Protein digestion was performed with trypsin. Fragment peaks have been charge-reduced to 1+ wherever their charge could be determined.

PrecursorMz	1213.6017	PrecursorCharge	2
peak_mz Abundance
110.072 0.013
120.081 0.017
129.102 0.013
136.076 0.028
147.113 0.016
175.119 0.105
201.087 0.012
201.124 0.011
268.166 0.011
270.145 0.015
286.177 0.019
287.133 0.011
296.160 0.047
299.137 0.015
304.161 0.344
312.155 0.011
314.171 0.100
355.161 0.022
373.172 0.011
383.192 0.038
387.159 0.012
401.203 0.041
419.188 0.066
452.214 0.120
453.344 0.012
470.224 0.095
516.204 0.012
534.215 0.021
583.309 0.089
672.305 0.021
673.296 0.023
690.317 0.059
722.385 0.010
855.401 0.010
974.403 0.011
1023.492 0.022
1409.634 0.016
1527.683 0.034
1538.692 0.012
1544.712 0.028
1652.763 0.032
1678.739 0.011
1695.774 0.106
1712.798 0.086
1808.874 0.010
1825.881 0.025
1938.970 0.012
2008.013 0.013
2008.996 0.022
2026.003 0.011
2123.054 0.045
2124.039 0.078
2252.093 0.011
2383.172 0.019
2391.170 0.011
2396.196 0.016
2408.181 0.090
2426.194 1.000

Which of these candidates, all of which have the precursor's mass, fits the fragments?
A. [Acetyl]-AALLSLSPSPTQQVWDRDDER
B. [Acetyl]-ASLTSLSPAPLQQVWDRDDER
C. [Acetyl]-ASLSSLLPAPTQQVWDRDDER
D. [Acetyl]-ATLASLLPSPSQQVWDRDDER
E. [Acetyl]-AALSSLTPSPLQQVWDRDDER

The answer is C.

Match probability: 0.99
Annotated peaks:
2426.19,p
304.16,y_2
1695.77,y_14-17
175.12,y_1
314.17,b_3
470.22,b_5-18
583.31,b_6-18
1712.80,y_14
419.19,y_3
690.32,y_5
296.16,b_3-18
2123.05,b_19
401.20,b_4
383.19,b_4-18
1527.68,y_12-17
1544.71,y_12
1825.88,y_15
673.30,y_5-17
672.31,y_5-18
534.22,y_4
286.18,a_3
270.15,int(APT)
2008.01,b_18
516.20,y_4-18
1938.97,y_16
201.09,b_2
974.40,y_7-17
201.12,int(SL)
287.13,y_2-17
2252.09,b_20
2026.00,y_17